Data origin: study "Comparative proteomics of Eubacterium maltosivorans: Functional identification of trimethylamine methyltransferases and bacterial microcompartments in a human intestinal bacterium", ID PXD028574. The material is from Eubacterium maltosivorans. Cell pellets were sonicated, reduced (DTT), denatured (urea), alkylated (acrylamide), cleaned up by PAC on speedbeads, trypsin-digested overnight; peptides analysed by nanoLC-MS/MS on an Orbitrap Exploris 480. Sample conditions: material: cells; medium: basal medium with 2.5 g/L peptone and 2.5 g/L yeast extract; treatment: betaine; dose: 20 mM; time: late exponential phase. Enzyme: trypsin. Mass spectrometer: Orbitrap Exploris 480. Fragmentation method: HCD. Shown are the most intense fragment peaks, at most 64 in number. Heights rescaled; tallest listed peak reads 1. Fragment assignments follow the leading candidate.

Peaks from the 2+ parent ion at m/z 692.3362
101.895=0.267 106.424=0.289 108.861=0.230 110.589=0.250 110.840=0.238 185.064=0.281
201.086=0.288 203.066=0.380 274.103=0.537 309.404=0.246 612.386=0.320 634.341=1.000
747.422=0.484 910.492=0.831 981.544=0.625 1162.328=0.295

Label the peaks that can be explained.
634.341 y6, 747.422 y7 +L, 910.492 y8 +Y, 203.066 b2 +SD, 274.103 b3 +A, 201.086 int(AE)

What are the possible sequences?
SDAEAYLGETVTK
Confidence: 99%

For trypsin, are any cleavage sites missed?
Count: 0.